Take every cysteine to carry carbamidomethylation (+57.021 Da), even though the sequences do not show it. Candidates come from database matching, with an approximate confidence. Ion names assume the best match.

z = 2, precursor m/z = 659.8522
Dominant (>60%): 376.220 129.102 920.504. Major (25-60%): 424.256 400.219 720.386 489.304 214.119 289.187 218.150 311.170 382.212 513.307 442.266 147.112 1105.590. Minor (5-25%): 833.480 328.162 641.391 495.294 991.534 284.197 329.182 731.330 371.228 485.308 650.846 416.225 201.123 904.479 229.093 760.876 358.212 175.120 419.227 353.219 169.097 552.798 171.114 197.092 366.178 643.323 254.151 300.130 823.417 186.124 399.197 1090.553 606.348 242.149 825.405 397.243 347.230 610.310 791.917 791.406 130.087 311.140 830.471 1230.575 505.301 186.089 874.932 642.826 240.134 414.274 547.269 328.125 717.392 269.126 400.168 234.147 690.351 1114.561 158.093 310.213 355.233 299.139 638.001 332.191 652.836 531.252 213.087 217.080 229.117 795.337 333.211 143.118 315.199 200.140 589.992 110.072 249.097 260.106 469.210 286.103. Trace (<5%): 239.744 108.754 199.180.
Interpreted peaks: y1 +K (147.112) | y3 +TV (347.230) | y5 +SA (505.301) | y6 +T (606.348) | y7 +N (720.386) | y8 +I (833.480) | y9 +S (920.504) | y10 +A (991.534) | y11 +N (1105.590) | y12++ +N (610.310) | b2 +VN (214.119) | b3 +N (328.162) | b4 +A (399.197) | y1-H2O (129.102) | y1-NH3 (130.087) | b2-NH3 (197.092) | b3-NH3 (311.140) | b5-NH3 (469.210) | a2 (186.124) | prec-H2O++ (650.846) | internal NNA (300.130) | internal INT-H2O (311.170) | internal INT (329.182)
Suggested sequence: VNNASINTSATVK
Estimated probability: 99%
Next best: -
Modifications: none
Formula: C54H95N17O21
Theoretical neutral mass: 1317.6888 Da
Mass error: +0.8 ppm
Source protein: Proteasome component ECM29 (ECM29, P38737)
Position in protein: 563-575
Species: Saccharomyces cerevisiae
Order not fixed by the main ion series: S9-A10, T11-V12

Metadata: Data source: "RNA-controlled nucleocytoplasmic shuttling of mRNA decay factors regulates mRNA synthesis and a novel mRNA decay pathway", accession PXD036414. Origin (species): Saccharomyces cerevisiae. Sample conditions: treatment: anti-FLAG pull-down (bait Xrn1-FLAG); extract: SDS-PAGE in-gel tryptic digest. The protease here was trypsin. Spectra were acquired by HCD fragmentation; the instrument was Q Exactive.